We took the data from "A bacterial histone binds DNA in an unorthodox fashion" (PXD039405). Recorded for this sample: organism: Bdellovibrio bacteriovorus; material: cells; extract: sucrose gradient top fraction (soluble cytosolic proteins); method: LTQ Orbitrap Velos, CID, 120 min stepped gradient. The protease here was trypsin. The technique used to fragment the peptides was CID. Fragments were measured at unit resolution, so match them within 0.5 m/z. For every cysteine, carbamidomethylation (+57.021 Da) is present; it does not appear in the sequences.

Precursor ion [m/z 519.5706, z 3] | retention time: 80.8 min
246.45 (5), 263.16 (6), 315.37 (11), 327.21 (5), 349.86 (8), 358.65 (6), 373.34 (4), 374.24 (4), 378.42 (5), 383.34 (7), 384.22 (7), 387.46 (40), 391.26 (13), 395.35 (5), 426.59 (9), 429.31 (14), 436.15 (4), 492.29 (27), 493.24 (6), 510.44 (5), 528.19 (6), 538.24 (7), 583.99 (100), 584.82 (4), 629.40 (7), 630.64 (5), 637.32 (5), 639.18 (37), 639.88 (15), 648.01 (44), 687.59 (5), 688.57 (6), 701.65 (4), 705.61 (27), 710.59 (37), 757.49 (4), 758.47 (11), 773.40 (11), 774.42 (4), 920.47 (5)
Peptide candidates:
- M(+15.99)DQFVFGSHPYGR [99%]
PTMs: oxidation on M1
Molecular formula: C70H97N19O20S
Precursor error: +1.4 ppm
Matched intensity: 65%
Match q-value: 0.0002
Protein match: Peptidase, M16 family (Bd1078, Q6MNZ4)
Residues: 189-201
Taxon: Bdellovibrio bacteriovorus
Measured neutral mass: 1555.690 Da
Residues whose order the peaks leave open: Y11-R13
Peak identities:
- y3, 395.35
- y4, 492.29
- y5, 629.40
- y5++, 315.37
- y6++, 358.65
- y7, 773.40
- y7++, 387.46
- y8, 920.47
- y9++, 510.44
- y10++, 583.99
- y11++, 648.01
- y12++, 705.61
- b2, 263.16
- b3, 391.26
- b4, 538.24
- b5, 637.32
- y6-H2O++, 349.86
- y11-H2O+++ or y11-NH3+++, 426.59
- y4 isotope, 493.24
- y7 isotope, 774.42